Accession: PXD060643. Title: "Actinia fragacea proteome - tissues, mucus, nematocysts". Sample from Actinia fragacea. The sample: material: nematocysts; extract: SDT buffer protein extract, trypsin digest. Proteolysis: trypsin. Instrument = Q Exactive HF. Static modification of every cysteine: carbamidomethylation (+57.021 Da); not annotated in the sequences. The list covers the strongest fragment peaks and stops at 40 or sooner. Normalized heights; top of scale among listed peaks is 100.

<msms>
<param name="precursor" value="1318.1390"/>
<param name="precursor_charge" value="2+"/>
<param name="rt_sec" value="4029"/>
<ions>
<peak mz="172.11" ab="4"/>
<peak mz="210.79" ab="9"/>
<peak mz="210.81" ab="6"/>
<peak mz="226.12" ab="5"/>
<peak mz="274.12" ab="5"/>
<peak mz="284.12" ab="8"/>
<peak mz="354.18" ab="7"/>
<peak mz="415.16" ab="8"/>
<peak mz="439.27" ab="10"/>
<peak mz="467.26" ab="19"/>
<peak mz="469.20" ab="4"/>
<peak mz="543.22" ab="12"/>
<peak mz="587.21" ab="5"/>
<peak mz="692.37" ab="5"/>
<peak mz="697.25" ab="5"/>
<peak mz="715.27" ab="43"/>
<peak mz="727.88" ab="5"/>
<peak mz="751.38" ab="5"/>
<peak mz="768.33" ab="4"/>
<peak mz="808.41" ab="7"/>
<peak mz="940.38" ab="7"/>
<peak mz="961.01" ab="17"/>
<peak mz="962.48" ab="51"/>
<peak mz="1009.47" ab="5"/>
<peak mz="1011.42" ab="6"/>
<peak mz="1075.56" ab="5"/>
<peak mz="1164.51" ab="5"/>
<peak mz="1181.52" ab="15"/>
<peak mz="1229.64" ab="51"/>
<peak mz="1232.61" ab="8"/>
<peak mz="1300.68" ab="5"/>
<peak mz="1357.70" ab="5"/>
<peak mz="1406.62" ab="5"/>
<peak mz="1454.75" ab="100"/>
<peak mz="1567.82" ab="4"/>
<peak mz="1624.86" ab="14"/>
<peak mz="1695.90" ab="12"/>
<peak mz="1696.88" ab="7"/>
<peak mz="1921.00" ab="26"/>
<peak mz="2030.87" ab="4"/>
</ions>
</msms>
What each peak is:
226.12 → internal GAP
284.12 → internal PGE
354.18 → internal PGAAG
415.16 → internal PGEM
467.26 → internal PGAAGL
543.22 → internal PGEMGA
587.21 → b6
697.25 → b8-H2O
715.27 → b8
727.88 → y16^2+
808.41 → y8
940.38 → b11
961.01 → y22^2+
962.48 → y10
1011.42 → b12
1075.56 → y11
1181.52 → b14
1229.64 → y13
1300.68 → y14
1357.70 → y15
1406.62 → b17
1454.75 → y16
1567.82 → y17
1624.86 → y18
1695.90 → y19
1921.00 → y22
ID: GDPGEMGAPGAAGLPGAPGLPGPPGPMGPR
Posterior probability: 0.90
Molecular formula: C114H179N33O35S2; Intensity explained: 85%; Bond coverage: 12 of 29; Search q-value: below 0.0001; Neutral mass: 2634.263 Da; Residues the ladder does not order: G1-M6, G7-A8, P9-A11, P18-G19, P21-G22, P23-R30